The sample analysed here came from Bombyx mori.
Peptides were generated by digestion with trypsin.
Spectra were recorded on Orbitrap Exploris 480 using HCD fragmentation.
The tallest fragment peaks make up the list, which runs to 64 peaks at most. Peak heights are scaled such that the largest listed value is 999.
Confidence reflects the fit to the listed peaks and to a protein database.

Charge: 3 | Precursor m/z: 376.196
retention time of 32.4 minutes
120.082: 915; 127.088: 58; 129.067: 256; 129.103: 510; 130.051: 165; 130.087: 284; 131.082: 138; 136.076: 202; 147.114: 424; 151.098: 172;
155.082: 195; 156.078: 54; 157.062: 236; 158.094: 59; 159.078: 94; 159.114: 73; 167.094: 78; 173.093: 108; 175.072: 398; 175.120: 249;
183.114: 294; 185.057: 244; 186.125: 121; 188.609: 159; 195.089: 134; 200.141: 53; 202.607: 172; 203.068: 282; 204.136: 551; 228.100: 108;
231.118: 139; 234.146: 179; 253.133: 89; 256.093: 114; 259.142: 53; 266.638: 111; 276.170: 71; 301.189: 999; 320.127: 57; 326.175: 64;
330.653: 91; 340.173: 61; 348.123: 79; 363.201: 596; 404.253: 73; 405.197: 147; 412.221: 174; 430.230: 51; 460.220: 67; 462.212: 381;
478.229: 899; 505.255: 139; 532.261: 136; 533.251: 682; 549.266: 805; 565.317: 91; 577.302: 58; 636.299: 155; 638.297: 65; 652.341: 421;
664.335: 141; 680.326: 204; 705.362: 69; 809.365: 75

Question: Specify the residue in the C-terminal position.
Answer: K, that is, lysine.

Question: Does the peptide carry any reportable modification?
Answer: None to report.

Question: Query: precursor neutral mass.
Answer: 1125.566 Da, the result of (m/z minus 1.00728) times 3.

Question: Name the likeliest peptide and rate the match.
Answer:
#1 QVGHGAFEPGK (secure, 99%)

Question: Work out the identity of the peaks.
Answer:
147.11: y1+
204.14: y2+
301.19: y3+
151.10: y3++
430.23: y4+
577.30: y5+
705.36: y7+
129.10: y1-H2O+
130.09: y1-NH3+
186.13: y2-H2O+
412.22: y4-H2O+
202.61: b4-H2O++
462.21: b5-NH3+
231.12: b5-H2O++
532.26: b6-H2O+
533.25: b6-NH3+
266.64: b6-H2O++
680.33: b7-NH3+
340.17: b7-H2O++
809.37: b8-NH3+
200.14: a2+
120.08: immonium F

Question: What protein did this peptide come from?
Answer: Egg-specific protein (693022, Q17219), residues 384 to 394.

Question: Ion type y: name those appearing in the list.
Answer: y1, y2, y3, y4, y5 and y7.